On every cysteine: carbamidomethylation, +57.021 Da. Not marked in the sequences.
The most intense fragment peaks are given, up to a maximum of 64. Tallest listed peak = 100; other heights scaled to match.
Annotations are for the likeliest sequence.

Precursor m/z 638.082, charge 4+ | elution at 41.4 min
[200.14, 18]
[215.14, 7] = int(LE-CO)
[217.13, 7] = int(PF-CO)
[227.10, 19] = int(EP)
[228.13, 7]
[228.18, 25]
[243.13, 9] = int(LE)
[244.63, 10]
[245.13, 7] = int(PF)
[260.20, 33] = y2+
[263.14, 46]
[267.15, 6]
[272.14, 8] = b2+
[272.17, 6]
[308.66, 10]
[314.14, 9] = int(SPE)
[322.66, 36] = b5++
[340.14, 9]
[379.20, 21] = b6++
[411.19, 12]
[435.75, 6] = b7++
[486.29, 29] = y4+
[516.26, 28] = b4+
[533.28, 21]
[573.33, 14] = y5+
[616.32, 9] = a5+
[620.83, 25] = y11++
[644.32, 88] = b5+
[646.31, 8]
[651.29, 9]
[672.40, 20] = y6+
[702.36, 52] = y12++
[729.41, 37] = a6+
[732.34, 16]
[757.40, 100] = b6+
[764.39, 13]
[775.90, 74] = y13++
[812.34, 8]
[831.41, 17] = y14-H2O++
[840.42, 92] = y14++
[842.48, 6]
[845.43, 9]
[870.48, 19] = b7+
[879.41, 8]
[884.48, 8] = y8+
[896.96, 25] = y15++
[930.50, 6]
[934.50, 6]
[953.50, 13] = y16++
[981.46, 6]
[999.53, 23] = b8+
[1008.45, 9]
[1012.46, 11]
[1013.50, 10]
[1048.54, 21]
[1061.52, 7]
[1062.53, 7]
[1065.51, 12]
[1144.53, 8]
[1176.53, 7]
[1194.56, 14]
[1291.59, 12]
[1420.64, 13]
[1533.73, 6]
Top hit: DRPFQLLEFYAREPDVSPEIK
Probability: 99%
Modifications: none
Formula: C117H177N29O35
Share of listed intensity explained: 68%
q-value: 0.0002
Observed mass: 2548.299 Da

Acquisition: Sample origin: Equus caballus. Sample details: material: seminal plasma. Digest: trypsin. MS instrument: Q Exactive HF | fragmentation: HCD.